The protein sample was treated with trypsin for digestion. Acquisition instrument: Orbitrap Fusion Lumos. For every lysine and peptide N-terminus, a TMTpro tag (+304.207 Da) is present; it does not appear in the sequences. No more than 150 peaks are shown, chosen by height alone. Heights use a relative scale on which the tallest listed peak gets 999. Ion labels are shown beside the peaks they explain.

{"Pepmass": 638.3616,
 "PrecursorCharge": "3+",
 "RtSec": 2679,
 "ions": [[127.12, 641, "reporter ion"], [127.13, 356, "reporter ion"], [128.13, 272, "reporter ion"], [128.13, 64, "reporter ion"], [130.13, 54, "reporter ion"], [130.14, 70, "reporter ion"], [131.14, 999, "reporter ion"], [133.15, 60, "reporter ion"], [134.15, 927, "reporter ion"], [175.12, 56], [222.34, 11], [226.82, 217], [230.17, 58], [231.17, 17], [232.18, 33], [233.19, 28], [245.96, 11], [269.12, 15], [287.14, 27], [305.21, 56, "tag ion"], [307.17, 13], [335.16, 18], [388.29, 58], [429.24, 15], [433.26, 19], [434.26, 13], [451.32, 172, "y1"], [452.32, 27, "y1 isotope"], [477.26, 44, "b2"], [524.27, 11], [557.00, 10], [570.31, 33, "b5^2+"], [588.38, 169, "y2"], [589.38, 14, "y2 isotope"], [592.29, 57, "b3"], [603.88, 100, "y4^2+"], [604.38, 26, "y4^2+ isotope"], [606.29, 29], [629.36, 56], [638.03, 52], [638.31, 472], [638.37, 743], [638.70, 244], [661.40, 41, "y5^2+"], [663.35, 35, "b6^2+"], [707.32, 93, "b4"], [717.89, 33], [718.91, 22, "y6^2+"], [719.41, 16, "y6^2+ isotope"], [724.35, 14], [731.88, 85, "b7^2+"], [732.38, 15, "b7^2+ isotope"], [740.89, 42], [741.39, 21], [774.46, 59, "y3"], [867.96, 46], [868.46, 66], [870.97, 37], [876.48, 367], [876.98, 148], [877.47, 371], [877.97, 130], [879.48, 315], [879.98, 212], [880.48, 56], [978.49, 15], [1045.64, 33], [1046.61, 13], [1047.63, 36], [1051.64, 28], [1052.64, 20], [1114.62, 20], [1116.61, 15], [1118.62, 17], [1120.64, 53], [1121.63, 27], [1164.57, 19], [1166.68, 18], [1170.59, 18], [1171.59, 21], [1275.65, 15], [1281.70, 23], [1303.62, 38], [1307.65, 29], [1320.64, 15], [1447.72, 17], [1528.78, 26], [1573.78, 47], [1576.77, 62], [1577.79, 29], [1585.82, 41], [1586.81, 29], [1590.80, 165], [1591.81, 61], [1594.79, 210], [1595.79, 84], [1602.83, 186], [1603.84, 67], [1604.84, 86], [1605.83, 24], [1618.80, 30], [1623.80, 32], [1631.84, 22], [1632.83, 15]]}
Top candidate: GDDDKWHK
Confidence: almost certain
Modified residues: only the fixed ones; Monoisotopic mass: 1912.0624 Da; Precursor error: +0.3 ppm; Intensity explained: 44%; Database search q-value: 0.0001; Order not shown by the fragments: G1-D2